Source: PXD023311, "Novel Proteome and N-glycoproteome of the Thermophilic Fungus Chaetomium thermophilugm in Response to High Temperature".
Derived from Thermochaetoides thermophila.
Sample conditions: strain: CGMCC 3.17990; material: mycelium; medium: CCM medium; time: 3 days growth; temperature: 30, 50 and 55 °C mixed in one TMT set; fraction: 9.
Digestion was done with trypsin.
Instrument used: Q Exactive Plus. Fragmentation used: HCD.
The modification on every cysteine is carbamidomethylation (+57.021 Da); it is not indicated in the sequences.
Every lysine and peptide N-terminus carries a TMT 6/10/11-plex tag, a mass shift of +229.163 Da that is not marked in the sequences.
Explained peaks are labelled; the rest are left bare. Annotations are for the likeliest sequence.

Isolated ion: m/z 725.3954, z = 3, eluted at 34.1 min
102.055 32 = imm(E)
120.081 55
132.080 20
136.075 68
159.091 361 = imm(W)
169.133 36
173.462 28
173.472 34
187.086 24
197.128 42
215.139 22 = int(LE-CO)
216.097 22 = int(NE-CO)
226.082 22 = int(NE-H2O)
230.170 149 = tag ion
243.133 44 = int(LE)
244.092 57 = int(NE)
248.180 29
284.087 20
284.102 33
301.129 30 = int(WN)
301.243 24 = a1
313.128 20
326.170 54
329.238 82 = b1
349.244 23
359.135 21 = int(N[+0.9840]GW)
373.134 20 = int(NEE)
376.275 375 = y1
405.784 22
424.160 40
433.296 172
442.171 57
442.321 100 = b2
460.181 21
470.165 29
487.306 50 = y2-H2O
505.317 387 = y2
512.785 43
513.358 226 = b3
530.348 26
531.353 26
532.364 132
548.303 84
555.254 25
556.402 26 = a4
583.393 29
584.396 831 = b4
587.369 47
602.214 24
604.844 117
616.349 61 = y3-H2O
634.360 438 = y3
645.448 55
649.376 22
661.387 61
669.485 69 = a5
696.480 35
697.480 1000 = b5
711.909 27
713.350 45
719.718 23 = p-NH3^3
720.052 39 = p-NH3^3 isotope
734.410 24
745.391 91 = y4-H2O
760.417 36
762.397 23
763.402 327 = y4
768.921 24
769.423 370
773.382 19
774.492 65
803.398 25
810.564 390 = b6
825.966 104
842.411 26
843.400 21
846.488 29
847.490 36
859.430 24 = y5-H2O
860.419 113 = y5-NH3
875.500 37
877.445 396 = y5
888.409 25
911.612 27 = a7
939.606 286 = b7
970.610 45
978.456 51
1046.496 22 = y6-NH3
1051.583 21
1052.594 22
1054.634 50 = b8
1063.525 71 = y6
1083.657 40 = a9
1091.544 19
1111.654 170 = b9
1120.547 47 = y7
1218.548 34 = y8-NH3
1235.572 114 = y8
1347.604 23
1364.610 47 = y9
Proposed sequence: VLAAILEN[+0.9840]GWNEEEK
Probability: 0.99
Runners-up: none in contention
PTMs: deamidation on N8 | Elemental formula: C92[13C]8H158N20[15N]2O31 | Intensity explained: 72% | Cleavages seen: 14 of 14 | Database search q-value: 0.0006 | Protein match: serine--tRNA ligase (CTHT_0007410, G0RYP4) | Taxon: Chaetomium thermophilum | Observed mass: 2173.164 Da